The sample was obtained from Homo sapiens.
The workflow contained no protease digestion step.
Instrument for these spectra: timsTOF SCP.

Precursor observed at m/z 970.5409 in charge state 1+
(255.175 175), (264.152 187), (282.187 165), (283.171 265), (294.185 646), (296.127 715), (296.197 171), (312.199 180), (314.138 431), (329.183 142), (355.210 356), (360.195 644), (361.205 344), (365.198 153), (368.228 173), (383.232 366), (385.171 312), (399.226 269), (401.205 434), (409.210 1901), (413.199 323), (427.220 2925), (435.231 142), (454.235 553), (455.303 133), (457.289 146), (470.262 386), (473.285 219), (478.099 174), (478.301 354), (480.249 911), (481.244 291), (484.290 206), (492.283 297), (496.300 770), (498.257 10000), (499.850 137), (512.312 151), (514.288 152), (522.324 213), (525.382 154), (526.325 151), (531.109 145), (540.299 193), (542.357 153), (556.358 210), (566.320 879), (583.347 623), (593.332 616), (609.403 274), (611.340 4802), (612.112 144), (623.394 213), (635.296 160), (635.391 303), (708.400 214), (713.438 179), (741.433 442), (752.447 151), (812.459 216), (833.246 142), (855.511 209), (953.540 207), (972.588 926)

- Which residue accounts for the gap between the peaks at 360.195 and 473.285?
  The distance between the peaks is 113.090, which fits the residue mass of leucine or isoleucine (L/I), 113.084.

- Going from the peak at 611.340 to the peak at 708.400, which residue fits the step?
  Observed 97.060, residue mass 97.053, matched to proline (P).

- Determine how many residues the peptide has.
  9 residues.

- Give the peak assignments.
  internal AIP	282.187
internal PTL-18	294.185
internal PTL	312.199
b3	314.138
y3	360.195
y3 isotope	361.205
internal PTLA	383.232
a4	399.226
b4-18	409.210
b4	427.220
a5	470.262
y4	473.285
b5-18	480.249
b5-18 isotope	481.244
b5	498.257
a6	583.347
b6-18	593.332
b6	611.340
b7	708.400
y8	855.511

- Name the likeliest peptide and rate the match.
  DPTLAIPMI
Confidence: near certain, 99%

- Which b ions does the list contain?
  b3, b4, b5, b6 and b7.

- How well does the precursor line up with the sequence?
  Theoretical m/z = 970.5278, thus error = +13.5 ppm.

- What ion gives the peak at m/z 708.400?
  That's b7 at m/z 708.400, in other words the first 7 residues (DPTLAIP), charge 1+.